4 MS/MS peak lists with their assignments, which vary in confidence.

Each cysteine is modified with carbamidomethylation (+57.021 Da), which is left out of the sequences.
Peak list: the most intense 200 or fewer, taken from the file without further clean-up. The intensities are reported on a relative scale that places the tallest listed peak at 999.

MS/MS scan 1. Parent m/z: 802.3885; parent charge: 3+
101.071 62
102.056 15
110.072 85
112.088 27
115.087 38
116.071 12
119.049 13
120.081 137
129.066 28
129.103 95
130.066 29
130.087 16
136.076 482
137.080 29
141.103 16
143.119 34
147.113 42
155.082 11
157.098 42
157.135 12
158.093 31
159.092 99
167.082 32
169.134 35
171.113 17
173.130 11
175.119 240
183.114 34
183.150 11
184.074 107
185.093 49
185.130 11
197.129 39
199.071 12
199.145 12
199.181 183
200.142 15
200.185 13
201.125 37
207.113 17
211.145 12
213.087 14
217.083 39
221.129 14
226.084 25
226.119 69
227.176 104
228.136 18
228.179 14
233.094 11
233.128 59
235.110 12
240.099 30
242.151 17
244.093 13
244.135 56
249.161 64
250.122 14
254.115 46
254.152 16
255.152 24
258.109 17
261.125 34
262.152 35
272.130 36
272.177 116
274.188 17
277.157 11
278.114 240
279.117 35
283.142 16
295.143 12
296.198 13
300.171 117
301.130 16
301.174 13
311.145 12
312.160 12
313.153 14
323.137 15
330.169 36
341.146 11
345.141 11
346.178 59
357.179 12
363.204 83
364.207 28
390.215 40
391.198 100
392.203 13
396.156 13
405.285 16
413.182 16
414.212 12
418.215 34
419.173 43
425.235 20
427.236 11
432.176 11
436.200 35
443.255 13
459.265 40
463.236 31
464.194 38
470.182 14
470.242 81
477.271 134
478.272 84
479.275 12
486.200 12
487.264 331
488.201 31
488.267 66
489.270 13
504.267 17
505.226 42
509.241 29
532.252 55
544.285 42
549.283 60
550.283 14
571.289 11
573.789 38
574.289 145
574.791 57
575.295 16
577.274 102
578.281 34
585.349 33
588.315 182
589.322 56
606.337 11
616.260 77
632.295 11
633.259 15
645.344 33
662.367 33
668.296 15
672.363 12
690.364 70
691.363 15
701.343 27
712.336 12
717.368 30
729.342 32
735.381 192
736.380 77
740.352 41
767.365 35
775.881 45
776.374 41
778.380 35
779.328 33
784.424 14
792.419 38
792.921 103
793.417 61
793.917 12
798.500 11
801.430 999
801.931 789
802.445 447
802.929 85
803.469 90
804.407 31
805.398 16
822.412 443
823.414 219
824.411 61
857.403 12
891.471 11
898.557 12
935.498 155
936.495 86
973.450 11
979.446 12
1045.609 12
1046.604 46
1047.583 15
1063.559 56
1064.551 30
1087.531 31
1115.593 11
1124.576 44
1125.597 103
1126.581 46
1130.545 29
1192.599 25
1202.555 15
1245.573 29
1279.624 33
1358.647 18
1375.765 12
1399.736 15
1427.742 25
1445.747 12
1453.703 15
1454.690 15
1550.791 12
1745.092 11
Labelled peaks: 175.119 y1 +R | 262.152 y2 +S | 390.215 y3 +Q | 487.264 y4 +P | 244.135 y4^2 | 588.315 y5 +T | 735.381 y6 +F | 822.412 y7 +S | 935.498 y8 +L | 1063.559 y9 +Q | 1192.599 y10 +E | 1279.624 y11 +S | 1453.703 y13 +SS | 775.881 y14^2 +P | 857.403 y15^2 +Y | 278.114 b3 +GGY | 391.198 b4 +I | 577.274 b5 +W | 690.364 b6 +I | 158.093 y1-NH3 | 470.242 y4-NH3 | 571.289 y5-NH3 | 717.368 y6-H2O | 804.407 y7-H2O | 805.398 y7-NH3 | 767.365 y14-NH3^2 | 250.122 a3 | 363.204 a4 | 549.283 a5 | 662.367 a6 | 157.098 internal PS-CO | 167.082 internal PS-H2O | 173.130 internal LS-CO | 183.114 internal LS-H2O | 185.093 internal PS | 199.071 internal SE-H2O | 201.125 internal LS | 207.113 internal SF-CO | 217.083 internal SE | 226.119 internal PQ | 233.128 internal YP-CO | 235.110 internal SF | 240.099 internal EQ-H2O | 242.151 internal QL | 249.161 internal YI-CO | 258.109 internal EQ | 261.125 internal YP | 272.177 internal IW-CO | 277.157 internal YI | 295.143 internal PQS-H2O | 300.171 internal IW | 313.153 internal PQS | 345.141 internal SEQ | 346.178 internal FTP | 432.176 internal SSEQ | 463.236 internal YIW | 488.201 internal PSSSE | 616.260 internal PSSSEQ | 101.071 immonium Q | 102.056 immonium E | 112.088 immonium R-NH3 | 120.081 immonium F | 136.076 immonium Y | 159.092 immonium W | 137.080 immonium Y 13C | 279.117 b3 13C | 301.174 internal IW 13C | 364.207 a4 13C | 392.203 b4 13C | 488.267 y4 13C | 489.270 y4 13C2 | 550.283 a5 13C | 578.281 b5 13C | 589.322 y5 13C | 691.363 b6 13C | 736.380 y6 13C | 823.414 y7 13C | 824.411 y7 13C2 | 936.495 y8 13C
Putative peptide: GGYIWIYPSSSEQLSFTPQSR via the M+2 peak
Chance of being right: 99%
Matched intensity: 48% | Protein match: CENP-V/GFA domain-containing protein (NCU04342, Q7RX34) | Organism: Neurospora crassa

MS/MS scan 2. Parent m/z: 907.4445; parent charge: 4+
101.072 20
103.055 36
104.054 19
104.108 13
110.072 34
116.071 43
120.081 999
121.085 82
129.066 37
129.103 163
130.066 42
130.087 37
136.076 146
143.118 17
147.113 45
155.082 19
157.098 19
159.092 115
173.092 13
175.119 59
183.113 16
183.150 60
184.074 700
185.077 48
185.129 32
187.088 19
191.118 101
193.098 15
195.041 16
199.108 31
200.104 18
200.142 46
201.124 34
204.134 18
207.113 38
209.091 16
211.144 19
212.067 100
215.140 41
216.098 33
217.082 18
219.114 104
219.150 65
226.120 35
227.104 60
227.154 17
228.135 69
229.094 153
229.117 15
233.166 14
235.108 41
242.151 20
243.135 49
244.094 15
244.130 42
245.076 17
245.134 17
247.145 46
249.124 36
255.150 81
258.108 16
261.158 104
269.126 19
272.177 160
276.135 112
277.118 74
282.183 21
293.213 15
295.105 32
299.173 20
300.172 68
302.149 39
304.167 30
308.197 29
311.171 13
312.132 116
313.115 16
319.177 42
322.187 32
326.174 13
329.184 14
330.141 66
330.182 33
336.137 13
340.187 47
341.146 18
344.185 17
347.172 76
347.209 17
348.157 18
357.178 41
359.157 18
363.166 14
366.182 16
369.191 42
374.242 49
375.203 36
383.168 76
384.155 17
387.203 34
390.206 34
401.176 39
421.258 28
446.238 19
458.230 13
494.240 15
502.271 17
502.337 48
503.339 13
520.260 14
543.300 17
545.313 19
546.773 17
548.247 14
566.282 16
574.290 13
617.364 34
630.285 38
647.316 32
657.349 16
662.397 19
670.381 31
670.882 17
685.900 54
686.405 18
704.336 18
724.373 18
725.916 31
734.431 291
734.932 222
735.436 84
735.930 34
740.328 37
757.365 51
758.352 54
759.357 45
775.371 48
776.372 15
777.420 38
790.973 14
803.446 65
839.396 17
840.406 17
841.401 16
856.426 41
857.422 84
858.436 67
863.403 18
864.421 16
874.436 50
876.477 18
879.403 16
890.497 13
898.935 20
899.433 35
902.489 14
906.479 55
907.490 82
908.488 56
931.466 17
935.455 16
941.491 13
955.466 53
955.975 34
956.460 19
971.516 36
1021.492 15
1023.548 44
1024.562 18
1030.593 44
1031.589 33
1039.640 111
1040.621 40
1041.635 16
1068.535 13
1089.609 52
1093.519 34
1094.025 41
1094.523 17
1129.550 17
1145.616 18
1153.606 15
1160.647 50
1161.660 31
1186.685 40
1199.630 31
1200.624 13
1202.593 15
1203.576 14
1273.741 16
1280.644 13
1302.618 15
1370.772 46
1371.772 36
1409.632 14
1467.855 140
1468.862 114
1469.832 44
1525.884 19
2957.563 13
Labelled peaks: 147.113 y1 +K | 261.158 y2 +N | 374.242 y3 +I | 502.337 y4 +K | 617.364 y5 +D | 803.446 y6 +W | 1030.593 y8 +KV | 1145.616 y9 +D | 724.373 y12^2 +NGM | 863.403 y14^2 +YD | 898.935 y15^2 +A | 955.466 y16^2 +L | 1093.519 y18^2 +FE | 1202.593 y20^2 +FA | 229.094 b2 +NN | 330.141 b3 +T | 401.176 b4 +A | 548.247 b5 +F | 647.316 b6 +V | 704.336 b7 +G | 775.371 b8 +A | 874.436 b9 +V | 1021.492 b10 +F | 129.103 y1-H2O | 130.087 y1-NH3 | 244.130 y2-NH3 | 212.067 b2-NH3 | 312.132 b3-H2O | 313.115 b3-NH3 | 383.168 b4-H2O | 384.155 b4-NH3 | 630.285 b6-NH3 | 757.365 b8-H2O | 758.352 b8-NH3 | 856.426 b9-H2O | 857.422 b9-NH3 | 1203.576 b13-NH3 | 302.149 a3 | 200.104 internal AGA | 228.135 internal VGA | 276.135 internal FAG | 304.167 internal FVG | 347.172 internal FAGA | 348.157 internal AFE | 366.182 internal FAF | 375.203 internal AFVG | 390.206 internal FEL | 104.054 immonium M | 120.081 immonium F | 136.076 immonium Y | 159.092 immonium W | 121.085 immonium F 13C | 245.134 y2-NH3 13C | 503.339 y4 13C | 759.357 b8-NH3 13C | 776.372 b8 13C | 899.433 y15^2 13C | 955.975 y16^2 13C | 1031.589 y8 13C | 1094.025 y18^2 13C | 1094.523 y18^2 13C2
Putative peptide: NNTAFVGAVFAGAFAFELAYDNGMDKVWDKINK via the M+3 peak
Chance of being right: 80%
Could also be: NNTAFVGAVFAGAFAFELAYDN(deam)GMDKVWDKINK via the M+2 peak (confidence 15%)
Protein match: Cytochrome b-c1 complex subunit 9, mitochondrial (qcr9, Q7SGT7) | Organism: Neurospora crassa

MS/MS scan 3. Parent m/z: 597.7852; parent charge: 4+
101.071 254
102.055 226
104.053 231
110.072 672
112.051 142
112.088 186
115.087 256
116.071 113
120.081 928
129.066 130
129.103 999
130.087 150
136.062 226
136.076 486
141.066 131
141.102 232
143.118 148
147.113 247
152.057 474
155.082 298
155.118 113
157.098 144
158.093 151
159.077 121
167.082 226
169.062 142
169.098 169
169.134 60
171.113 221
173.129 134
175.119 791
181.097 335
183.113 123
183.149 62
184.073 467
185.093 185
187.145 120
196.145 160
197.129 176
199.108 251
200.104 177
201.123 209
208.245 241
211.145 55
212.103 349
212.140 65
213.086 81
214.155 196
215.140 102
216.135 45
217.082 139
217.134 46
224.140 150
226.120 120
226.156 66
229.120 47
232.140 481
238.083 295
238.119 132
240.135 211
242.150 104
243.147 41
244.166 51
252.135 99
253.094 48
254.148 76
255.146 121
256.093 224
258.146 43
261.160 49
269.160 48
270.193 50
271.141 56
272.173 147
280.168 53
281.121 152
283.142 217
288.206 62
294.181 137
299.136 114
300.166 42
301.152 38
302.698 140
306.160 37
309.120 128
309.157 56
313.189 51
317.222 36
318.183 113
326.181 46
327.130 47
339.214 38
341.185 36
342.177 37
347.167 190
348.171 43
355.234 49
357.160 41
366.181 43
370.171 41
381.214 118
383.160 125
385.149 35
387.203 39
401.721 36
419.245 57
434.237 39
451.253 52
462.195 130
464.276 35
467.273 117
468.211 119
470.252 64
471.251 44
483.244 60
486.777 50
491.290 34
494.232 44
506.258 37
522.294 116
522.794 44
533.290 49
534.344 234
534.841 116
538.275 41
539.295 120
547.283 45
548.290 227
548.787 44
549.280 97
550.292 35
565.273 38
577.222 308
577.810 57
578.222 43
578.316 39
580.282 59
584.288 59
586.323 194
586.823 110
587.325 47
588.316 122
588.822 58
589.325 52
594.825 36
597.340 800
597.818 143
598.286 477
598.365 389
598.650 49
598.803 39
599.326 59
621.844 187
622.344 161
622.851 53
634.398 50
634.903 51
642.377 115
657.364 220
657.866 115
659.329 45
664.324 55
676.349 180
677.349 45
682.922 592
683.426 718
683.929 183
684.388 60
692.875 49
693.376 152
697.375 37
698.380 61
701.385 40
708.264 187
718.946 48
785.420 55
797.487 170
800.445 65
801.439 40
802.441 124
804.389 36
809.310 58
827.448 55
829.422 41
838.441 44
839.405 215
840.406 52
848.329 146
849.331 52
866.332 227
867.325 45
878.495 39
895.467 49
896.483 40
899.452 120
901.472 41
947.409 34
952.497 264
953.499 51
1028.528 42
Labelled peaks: 175.119 y1 +R | 232.140 y2 +G | 347.167 y3 +D | 462.195 y4 +D | 577.222 y5 +D | 708.264 y6 +M | 809.310 y7 +T | 866.332 y8 +G | 129.103 b2^2 +KK | 895.467 b8 | 547.283 b10^2 +PT | 158.093 y1-NH3 | 848.329 y8-H2O | 797.487 b8-H3PO4 | 594.825 b11-H2O^2 | 102.055 immonium E | 104.053 immonium M | 112.088 immonium R-NH3 | 348.171 y3 13C | 578.222 y5 13C | 849.331 y8-H2O 13C
Putative peptide: KKSISS(ph)LAPTISEVGTMDDDGR via the M+1 peak
Chance of being right: 30%
Could also be: KKSIS(ph)SLAPTISEVGTMDDDGR via the M+1 peak (confidence 25%); KKS(ph)ISSLAPTISEVGTMDDDGR via the M+1 peak (confidence 25%); something else (confidence 20%)

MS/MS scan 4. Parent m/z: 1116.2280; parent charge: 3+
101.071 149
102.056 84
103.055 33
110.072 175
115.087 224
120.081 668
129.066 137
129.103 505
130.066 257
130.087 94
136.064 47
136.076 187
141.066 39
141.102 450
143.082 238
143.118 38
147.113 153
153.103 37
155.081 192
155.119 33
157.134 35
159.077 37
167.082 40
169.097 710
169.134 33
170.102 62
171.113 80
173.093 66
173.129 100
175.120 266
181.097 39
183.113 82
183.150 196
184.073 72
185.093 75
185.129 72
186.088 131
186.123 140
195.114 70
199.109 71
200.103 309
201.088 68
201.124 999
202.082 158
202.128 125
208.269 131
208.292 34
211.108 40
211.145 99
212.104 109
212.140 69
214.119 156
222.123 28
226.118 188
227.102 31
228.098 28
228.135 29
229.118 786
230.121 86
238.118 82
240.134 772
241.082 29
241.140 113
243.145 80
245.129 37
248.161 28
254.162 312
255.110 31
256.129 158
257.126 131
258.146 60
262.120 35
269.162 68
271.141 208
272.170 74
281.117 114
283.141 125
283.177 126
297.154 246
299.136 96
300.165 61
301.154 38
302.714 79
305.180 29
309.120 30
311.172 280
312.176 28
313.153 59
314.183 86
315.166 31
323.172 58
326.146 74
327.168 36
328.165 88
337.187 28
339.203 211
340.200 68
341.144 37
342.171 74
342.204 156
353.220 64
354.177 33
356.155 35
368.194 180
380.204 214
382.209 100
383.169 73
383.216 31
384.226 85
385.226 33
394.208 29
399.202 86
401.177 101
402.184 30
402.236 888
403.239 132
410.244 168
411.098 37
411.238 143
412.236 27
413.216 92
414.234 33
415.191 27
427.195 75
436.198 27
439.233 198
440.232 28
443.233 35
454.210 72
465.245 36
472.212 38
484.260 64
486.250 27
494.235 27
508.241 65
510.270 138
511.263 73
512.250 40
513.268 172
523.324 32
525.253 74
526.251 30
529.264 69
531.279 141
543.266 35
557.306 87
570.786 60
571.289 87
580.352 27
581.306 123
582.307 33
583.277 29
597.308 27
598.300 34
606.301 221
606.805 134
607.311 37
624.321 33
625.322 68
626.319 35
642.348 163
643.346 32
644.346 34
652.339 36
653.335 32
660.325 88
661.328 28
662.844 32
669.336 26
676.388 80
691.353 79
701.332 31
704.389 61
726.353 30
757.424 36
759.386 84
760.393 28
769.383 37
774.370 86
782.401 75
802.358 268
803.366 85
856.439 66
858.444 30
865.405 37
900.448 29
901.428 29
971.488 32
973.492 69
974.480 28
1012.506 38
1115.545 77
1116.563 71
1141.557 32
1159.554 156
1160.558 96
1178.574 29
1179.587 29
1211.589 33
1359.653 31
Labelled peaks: 147.113 y1 +K | 248.161 y2 +T | 305.180 y3 +G | 402.236 y4 +P | 531.279 y5 +E | 660.325 y6 +E | 759.386 y7 +V | 380.204 y7^2 | 973.492 y9 +DV | 1159.554 y11 +GE | 1359.653 y13 +SL | 254.162 b2 +RP | 802.358 b7 | 1012.506 b9 +PI | 570.786 b10^2 +Q | 1211.589 b11 +A | 606.301 b11^2 | 662.844 b12^2 +I | 691.353 b13^2 +G | 129.103 y1-H2O | 130.087 y1-NH3 | 384.226 y4-H2O | 513.268 y5-H2O | 1141.557 y11-H2O | 974.480 y18-NH3^2 | 704.389 b7-H3PO4 | 557.306 b11-H3PO4^2 | 597.308 b11-H2O^2 | 782.401 b15-H2O^2 | 1178.574 b22-NH3^2 | 774.370 a7 | 101.071 immonium Q | 102.056 immonium E | 136.076 immonium Y | 385.226 y4-H2O 13C | 403.239 y4 13C | 571.289 b10^2 13C | 606.805 b11^2 13C | 607.311 b11^2 13C2 | 661.328 y6 13C | 760.393 y7 13C | 803.366 b7 13C | 1160.558 y11 13C
Putative peptide: RPGS(ph)PNIPIQAIGLSLYESLGEDVVEEPGTK via the M+1 peak
Chance of being right: 90%
Matched intensity: 24% | Protein match: Xanthine phosphoribosyltransferase 1 (NCU05542, Q7S721) | Organism: Neurospora crassa

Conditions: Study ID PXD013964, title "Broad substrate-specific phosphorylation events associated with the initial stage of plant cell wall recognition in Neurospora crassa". The sample material stems from Neurospora crassa. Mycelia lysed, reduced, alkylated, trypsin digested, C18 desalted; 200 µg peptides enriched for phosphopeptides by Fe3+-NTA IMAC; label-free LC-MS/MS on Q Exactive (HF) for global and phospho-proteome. Proteolytic enzyme: trypsin.